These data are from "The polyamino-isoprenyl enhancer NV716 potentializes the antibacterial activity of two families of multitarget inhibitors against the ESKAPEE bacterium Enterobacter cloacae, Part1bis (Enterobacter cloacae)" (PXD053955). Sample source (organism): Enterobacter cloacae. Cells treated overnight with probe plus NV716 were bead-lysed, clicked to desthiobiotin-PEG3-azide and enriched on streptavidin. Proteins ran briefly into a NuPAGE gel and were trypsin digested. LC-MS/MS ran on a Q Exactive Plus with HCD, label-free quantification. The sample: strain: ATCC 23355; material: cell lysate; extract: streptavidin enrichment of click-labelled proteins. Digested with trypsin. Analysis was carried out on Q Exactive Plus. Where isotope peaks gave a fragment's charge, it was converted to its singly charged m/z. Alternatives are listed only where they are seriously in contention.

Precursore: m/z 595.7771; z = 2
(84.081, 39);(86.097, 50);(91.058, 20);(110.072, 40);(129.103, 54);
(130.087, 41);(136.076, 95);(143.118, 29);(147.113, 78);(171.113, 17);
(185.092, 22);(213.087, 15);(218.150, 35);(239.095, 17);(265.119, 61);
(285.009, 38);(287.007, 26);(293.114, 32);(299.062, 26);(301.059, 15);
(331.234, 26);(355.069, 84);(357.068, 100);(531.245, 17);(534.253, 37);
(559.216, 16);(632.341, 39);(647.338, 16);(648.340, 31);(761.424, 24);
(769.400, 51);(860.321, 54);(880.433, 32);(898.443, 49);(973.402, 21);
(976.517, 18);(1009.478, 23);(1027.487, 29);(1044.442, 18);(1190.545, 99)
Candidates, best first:
1) YEEHWDLAK | firm
Mods: none
Chemical formula: C55H75N13O17
Error: -0.6 ppm
Share of listed intensity explained: 64%
Bond coverage: 7 of 8
Neutral mass: 1189.540 Da
Peak assignments:
ion	m/z
parent+	1190.545
Imm-Y	136.076
y1+	147.113
a2+	265.119
y1-H2O+	129.103
b6+	860.321
y6+	769.400
Imm-L/I	86.097
y7+	898.443
y1-NH3+	130.087
Imm-H	110.072
y5+	632.341
Imm-K-NH3	84.081
y2+	218.150
y7-H2O+	880.433
b2+	293.114
y8+	1027.487
y3+	331.234
y8-H2O+	1009.478
b7+	973.402
b8+	1044.442
b4+	559.216